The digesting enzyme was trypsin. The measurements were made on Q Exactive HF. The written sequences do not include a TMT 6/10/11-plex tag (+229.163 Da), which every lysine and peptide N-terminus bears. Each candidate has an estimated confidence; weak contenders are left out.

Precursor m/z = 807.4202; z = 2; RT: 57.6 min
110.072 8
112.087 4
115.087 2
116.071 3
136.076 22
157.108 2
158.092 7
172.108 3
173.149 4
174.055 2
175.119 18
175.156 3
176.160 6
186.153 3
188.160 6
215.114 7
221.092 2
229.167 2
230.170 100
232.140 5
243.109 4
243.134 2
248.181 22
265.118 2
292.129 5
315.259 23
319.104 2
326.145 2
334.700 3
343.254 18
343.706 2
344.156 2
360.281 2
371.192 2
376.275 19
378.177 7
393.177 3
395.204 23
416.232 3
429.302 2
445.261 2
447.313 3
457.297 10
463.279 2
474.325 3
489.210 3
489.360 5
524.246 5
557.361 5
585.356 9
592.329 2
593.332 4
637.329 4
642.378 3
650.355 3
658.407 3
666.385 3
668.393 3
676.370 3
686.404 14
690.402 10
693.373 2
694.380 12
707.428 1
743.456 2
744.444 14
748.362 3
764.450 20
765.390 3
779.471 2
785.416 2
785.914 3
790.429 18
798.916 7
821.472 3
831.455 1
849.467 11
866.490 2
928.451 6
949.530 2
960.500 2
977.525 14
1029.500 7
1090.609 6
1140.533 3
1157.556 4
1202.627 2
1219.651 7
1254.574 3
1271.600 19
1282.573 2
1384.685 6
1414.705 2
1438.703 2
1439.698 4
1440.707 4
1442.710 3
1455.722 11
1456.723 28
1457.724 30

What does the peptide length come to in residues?
Residues: 11.

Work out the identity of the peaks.
112.087 → imm R-NH3
136.076 → imm Y
157.108 → y1-H2O
158.092 → y1-NH3
175.119 → y1
215.114 → y2-NH3
230.170 → intact tag
232.140 → y2
315.259 → a1
326.145 → internal NQT-H2O
343.254 → b1
344.156 → internal NQT
371.192 → internal QLE
378.177 → y3-NH3
393.177 → internal QTY
395.204 → y3
429.302 → a2
457.297 → b2
524.246 → y4
557.361 → a3
585.356 → b3
637.329 → y5
658.407 → a4
668.393 → b4-H2O
686.404 → b4
748.362 → y6-NH3
765.390 → y6
798.916 → precursor-NH3^2+
821.472 → a5
831.455 → b5-H2O
849.467 → b5
928.451 → y7
949.530 → a6
960.500 → b6-NH3
977.525 → b6
1029.500 → y8
1090.609 → b7
1140.533 → y9-NH3
1157.556 → y9
1202.627 → b8-NH3
1219.651 → b8
1254.574 → y10-NH3
1271.600 → y10

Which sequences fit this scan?
* INQTYQLEYGR | 99%

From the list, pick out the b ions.
b1, b2, b3, b4, b5, b6, b7 and b8.

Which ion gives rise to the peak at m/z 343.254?
m/z 343.254: b1, the first residue (I), charge 1+.

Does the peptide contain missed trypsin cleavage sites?
None were missed.